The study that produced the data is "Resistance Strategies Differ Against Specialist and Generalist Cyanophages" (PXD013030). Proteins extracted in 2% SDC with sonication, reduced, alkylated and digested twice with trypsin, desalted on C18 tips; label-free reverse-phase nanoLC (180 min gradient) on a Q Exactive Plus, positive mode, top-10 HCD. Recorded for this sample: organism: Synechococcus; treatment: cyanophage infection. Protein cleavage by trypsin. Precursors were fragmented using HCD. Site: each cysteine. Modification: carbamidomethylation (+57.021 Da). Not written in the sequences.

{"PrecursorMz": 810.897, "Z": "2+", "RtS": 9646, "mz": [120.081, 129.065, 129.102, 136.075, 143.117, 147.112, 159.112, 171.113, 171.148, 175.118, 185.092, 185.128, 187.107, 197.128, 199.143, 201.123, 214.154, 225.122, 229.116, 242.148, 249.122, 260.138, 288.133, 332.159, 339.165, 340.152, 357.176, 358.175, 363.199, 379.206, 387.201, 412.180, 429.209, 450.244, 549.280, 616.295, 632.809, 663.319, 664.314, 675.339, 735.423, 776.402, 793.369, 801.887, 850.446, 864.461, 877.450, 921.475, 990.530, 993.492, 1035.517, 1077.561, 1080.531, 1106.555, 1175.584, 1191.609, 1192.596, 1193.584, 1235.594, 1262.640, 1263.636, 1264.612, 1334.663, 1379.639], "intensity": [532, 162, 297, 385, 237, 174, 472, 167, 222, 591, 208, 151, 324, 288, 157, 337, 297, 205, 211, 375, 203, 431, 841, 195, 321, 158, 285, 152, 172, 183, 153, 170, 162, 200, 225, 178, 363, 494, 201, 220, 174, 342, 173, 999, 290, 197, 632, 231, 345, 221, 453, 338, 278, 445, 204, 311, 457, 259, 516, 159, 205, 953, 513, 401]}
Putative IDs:
#1 QLDPSSEESVVAGFR [99%]
Modified residues: none | Share of listed intensity explained: 32% | Bond coverage: 8 of 14
Peak assignments: F immonium (120.081), y(1) (175.118), a(2) (214.154), b(2)-NH3 (225.122), b(2) (242.148), b(3)-H2O (339.165), b(3)-NH3 (340.152), b(3) (357.176), y(3) (379.206), y(4) (450.244), y(12) 2+ (632.809), parent-H2O 2+ (801.887), y(8) (864.461), y(9) (993.492), y(10) (1080.531), y(12) (1264.612), y(13) (1379.639)
Likely co-fragmented peptide: SVGNANSLTINWTSR, 2+, precursor 810.40. Ions: b(2) (187.107), y(3) (363.199), b(5) (429.209), y(5) (663.319), y(6) (776.402), y(7) (877.450), y(8) (990.530), y(9) (1077.561), y(10) (1191.609), y(11) (1262.640)